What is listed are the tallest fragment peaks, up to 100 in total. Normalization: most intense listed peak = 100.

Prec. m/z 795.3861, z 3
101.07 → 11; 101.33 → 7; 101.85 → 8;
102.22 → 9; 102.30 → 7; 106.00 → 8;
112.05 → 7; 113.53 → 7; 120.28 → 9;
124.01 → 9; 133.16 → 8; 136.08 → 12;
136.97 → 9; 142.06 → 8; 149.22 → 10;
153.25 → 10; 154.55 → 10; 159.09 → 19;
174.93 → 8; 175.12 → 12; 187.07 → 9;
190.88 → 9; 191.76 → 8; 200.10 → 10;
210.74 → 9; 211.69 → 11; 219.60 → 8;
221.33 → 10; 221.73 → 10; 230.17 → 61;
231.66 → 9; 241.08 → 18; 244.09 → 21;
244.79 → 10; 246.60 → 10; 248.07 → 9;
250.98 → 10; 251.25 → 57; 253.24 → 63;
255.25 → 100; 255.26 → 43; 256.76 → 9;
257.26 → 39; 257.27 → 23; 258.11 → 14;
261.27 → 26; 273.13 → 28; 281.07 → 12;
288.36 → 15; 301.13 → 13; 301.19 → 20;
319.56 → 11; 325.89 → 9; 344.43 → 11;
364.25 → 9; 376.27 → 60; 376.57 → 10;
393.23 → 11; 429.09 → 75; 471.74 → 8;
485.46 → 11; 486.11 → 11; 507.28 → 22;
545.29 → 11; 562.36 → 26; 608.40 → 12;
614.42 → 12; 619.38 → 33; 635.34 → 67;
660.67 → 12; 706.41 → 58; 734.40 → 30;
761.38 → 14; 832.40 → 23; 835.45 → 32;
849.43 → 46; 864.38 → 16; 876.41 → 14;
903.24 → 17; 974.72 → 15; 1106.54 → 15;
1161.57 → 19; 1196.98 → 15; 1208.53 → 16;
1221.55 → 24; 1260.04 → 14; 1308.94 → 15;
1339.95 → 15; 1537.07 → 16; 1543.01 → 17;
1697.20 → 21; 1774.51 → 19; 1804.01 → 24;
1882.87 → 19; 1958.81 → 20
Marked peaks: 635.34 (b(3)) | 230.17 (whole tag) | 376.27 (y(1)) | 706.41 (y(4)) | 849.43 (b(5)) | 619.38 (y(3)) | 835.45 (y(5)) | 734.40 (b(4)) | 562.36 (y(2)) | 1221.55 (b(8)) | 832.40 (b(5)-NH3) | 507.28 (b(2)) | 159.09 (immonium W) | 1106.54 (b(7)) | 136.08 (immonium Y) | 101.07 (immonium Q) | 393.23 (b(1))
Rank 1: (+229.16)-YNQVDQEDAQEESGWK(+229.16)
ID confidence: 0.99
Modifications: a TMT 6/10/11-plex tag on the N-terminus and a TMT 6/10/11-plex tag on K16; Calculated mass: 2383.1334 Da; Bonds covered: 12 of 15; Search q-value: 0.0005; Protein match: Transmembrane 9 superfamily member (A0A3Q2E013); Location: 324-339; Species: Cyprinodon variegatus; Neutral mass: 2383.136 Da

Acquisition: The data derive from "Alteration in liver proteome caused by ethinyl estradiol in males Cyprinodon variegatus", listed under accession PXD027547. The sample was obtained from Cyprinodon variegatus. The study asks how the synthetic estrogen ethinyl estradiol changes the liver proteome of adult male sheepshead minnow. Fish were exposed to 100 ng/L ethinyl estradiol or a DMSO solvent control for 7 days. Five pools per treatment, each of three fish, were labelled in one TMT10-plex set and split into 8 fractions. The protease here was trypsin. Data were collected on LTQ Orbitrap Elite.